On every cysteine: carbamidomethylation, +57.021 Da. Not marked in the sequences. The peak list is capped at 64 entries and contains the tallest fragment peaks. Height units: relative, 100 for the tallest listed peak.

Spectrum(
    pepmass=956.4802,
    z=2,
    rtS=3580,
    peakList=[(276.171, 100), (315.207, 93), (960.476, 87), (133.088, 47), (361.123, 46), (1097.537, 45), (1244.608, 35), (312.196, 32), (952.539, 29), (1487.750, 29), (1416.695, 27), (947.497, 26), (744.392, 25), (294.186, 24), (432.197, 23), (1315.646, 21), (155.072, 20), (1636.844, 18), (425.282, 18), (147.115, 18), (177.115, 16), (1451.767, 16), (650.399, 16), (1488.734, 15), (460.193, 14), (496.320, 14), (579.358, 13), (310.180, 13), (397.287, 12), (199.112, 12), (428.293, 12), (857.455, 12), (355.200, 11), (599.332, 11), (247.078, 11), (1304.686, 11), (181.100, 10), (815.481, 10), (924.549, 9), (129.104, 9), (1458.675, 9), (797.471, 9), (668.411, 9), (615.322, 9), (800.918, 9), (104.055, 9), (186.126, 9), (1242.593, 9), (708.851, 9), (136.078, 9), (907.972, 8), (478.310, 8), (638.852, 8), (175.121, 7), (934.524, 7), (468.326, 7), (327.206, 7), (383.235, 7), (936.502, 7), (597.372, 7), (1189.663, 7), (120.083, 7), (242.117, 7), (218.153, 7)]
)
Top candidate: MDNVFDYEDIQLIPAK isolated at M+1
Match probability: 90%
Elemental formula: C86H131N19O28S
Calculated monoisotopic mass: 1909.9132 Da
Intensity explained: 25%
Bonds covered: 9 of 15
Precursor neutral mass: 1910.946 Da (M+1 peak)
Stretches of unproven order: M1-D2, Y7-L12
Annotation: 104.055 [M immonium] | 120.083 [F immonium] | 129.104 [y1-H2O] | 136.078 [Y immonium] | 147.115 [y1] | 218.153 [y2] | 247.078 [b2] | 315.207 [y3] | 361.123 [b3] | 428.293 [y4] | 432.197 [a4] | 460.193 [b4] | 468.326 [int(IQLI)] | 1189.663 [y10] | 1304.686 [y11] | 1451.767 [y12]

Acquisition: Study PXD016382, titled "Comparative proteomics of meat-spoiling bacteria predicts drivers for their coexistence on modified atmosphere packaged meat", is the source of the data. The enzyme used for digestion was trypsin. MS/MS on Q Exactive HF-X, fragmentation by HCD.